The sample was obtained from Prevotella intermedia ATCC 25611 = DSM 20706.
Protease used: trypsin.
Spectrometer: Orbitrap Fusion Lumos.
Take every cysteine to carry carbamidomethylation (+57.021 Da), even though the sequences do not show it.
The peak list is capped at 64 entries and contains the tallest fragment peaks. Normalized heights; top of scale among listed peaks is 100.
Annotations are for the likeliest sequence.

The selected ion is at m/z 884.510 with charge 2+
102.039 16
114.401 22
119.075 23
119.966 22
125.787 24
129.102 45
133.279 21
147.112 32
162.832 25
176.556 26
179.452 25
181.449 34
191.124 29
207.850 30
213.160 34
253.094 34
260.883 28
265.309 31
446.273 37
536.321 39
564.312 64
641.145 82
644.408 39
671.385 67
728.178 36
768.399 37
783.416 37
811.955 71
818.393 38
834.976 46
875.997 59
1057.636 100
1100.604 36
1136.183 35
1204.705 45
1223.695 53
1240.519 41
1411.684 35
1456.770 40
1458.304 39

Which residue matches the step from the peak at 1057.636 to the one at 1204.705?
The two peaks differ by 147.069; this matches phenylalanine (F), residue mass 147.068.

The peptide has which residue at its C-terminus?
That is lysine (K).

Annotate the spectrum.
y_10+ = 1057.64 | y_12++ = 671.39 | b_5+ = 564.31 | p-NH3++ = 876.00 | y_15++ = 834.98 | y_1-H2O+ = 129.10 | y_11+ = 1204.71 | y_13+ = 1456.77 | a_5+ = 536.32 | y_6+ = 644.41 | y_4+ = 446.27 | b_7+ = 768.40 | b_2+ = 213.16 | int(DH) = 253.09 | y_1+ = 147.11

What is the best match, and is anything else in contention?
#1 VLVDHFGKVEVVNGKK, almost certain

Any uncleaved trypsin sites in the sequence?
Cleavage was missed after K8 and K15, for a total of 2.